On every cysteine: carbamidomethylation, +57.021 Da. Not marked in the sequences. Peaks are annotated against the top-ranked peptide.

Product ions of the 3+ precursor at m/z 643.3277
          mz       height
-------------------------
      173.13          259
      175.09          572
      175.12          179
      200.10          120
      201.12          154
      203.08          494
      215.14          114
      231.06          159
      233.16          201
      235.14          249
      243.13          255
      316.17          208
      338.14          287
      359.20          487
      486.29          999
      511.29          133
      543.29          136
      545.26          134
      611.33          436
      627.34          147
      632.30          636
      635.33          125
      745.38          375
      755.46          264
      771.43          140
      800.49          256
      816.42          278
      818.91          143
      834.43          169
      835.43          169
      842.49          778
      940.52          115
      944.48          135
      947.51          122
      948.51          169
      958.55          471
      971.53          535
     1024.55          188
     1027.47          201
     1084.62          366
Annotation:
* 175.12 = y1 +R
* 359.20 = y3 +PS
* 545.26 = y5 +AD
* 632.30 = y6 +S
* 745.38 = y7 +I
* 816.42 = y8 +A
* 944.48 = y9 +Q
* 201.12 = b2 +SL
* 627.34 = b6
* 173.13 = a2
Peptide matches: {"SLQANISQAAQAISADPSR": "99%"}
Modified residues: none; Elemental formula: C79H134N26O30; Calculated mass: 1926.9759 Da; Precursor mass error: -7.6 ppm; Cleavages seen: 9 of 18; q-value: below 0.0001; Measured neutral mass: 1926.961 Da

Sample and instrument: This sample is of Cricetulus griseus origin. Recorded for this sample: strain: CHO-K1 (monoclonal antibody producing); material: cells; medium: SFM-II; treatment: temperature shift to 31 °C. The protein sample was treated with trypsin for digestion. Spectra from Orbitrap Eclipse, fragmentation method HCD.